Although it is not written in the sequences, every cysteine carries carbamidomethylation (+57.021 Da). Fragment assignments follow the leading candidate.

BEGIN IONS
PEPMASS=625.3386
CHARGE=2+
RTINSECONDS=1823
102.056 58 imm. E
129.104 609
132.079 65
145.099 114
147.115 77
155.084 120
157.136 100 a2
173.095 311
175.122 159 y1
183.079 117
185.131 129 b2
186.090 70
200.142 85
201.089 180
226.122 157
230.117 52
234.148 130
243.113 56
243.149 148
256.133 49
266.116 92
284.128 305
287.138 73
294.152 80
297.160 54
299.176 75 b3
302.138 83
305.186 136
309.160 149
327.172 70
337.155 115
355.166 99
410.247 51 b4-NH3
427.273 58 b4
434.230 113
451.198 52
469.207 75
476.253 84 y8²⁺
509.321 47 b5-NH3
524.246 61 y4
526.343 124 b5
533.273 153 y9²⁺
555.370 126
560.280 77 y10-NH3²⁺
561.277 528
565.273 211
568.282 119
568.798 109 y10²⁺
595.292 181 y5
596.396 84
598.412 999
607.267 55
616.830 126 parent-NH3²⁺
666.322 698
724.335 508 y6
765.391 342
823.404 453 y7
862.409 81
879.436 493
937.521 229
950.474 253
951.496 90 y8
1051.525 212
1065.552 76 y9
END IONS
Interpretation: LANKVEAYADR, 0.99
Chemical formula: C54H88N16O18
Theoretical neutral mass: 1248.6463 Da
Error: +13.1 ppm
Cleavages seen: 8 of 10
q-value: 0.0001
Protein match: Protein translocase subunit SecA (secA, A0A2R7ZY25)
Residues: 22-32
Taxon: Carnobacterium divergens
Looks chimeric with: EATANVTMEASK (2+, m/z 626.30): 147.115 [y1] | 201.089 [b2] | 234.148 [y2] | 302.138 [b3] | 305.186 [y3] | 434.230 [y4] | 565.273 [y5] | 666.322 [y6] | 765.391 [y7] | 879.436 [y8] | 950.474 [y9] | 1051.525 [y10]

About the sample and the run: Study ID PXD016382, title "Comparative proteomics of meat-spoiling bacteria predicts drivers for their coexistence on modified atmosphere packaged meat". Sample details: material: bacterial cells; medium: meat simulation medium; time: exponential growth phase. Enzyme: trypsin. Measured on Q Exactive HF-X (HCD).